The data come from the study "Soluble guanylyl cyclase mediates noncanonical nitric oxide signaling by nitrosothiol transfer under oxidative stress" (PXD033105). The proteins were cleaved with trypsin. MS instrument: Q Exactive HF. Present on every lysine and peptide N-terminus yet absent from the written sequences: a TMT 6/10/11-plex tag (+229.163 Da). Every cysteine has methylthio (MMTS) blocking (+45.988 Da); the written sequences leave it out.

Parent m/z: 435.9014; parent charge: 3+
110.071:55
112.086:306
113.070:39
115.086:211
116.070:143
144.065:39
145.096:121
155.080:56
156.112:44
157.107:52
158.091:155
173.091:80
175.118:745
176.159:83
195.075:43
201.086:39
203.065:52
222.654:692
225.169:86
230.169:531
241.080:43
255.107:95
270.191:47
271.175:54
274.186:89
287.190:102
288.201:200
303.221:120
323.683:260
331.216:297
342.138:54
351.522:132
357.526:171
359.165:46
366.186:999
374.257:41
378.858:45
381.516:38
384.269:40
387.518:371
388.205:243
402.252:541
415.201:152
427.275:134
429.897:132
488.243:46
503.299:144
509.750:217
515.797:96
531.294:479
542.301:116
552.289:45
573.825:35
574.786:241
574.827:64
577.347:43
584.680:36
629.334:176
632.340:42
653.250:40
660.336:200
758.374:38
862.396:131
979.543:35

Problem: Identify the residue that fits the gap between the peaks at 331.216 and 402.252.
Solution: They sit 71.036 apart, and that matches alanine (A) (residue mass 71.037).

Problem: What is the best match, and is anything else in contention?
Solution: TAEESDRLR
ID confidence: 99%
Other candidates: -

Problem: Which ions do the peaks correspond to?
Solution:
mz,ion
112.09,immonium R-NH3
157.11,y1-H2O
158.09,y1-NH3
173.09,internal-AE-CO
175.12,y1
201.09,internal-AE
203.07,internal-SD
222.65,y3²⁺
230.17,intact tag
270.19,y2-H2O
271.18,y2-NH3
288.20,y2
303.22,a1
323.68,y5²⁺
331.22,b1
359.17,internal-SDR
374.26,a2
388.21,y6²⁺
402.25,b2
427.28,y3-NH3
429.90,precursor-H2O³⁺
488.24,y8²⁺
503.30,a3
509.75,b7²⁺
531.29,b3
542.30,y4-NH3
629.33,y5-NH3
632.34,a4
660.34,b4
758.37,y6-NH3
862.40,b6